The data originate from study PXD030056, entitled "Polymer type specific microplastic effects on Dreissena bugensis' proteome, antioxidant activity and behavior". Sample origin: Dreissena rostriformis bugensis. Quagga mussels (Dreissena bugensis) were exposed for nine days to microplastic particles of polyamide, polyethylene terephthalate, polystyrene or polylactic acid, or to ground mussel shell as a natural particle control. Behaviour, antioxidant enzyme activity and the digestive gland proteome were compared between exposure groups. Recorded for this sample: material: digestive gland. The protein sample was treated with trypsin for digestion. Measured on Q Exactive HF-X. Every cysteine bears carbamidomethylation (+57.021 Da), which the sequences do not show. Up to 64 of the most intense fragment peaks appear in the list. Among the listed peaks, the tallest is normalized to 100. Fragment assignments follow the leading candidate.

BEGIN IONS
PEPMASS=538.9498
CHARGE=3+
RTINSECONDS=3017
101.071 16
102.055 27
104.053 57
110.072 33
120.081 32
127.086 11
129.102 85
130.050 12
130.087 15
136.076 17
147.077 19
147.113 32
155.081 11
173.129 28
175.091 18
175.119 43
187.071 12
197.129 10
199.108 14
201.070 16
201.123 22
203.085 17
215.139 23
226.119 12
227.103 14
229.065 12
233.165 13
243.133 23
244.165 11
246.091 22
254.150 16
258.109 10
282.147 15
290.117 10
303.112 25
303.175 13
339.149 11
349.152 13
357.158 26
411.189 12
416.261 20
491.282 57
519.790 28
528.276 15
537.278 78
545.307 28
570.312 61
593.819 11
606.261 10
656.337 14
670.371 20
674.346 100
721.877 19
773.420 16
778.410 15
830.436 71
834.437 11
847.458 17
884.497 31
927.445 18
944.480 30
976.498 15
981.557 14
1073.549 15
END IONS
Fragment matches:
147.113	y1 +K
847.458	y7
976.498	y8 +E
1073.549	y9 +P
537.278	y9^2
593.819	y10^2 +L
187.071	b2 +EG
129.102	y1-H2O
130.087	y1-NH3
830.436	y7-NH3
528.276	y9-H2O^2
282.147	b3-H2O
411.189	b4-H2O
102.055	a1
What it could be: {"EGLELPEDEAEKKK": "90%"}
Molecular formula: C69H115N17O27 | Precursor mass error: +7.9 ppm | Share of listed intensity explained: 27% | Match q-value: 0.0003 | Measured neutral mass: 1613.828 Da | Order taken from the database: E1-G2, L3-E4, D8-K13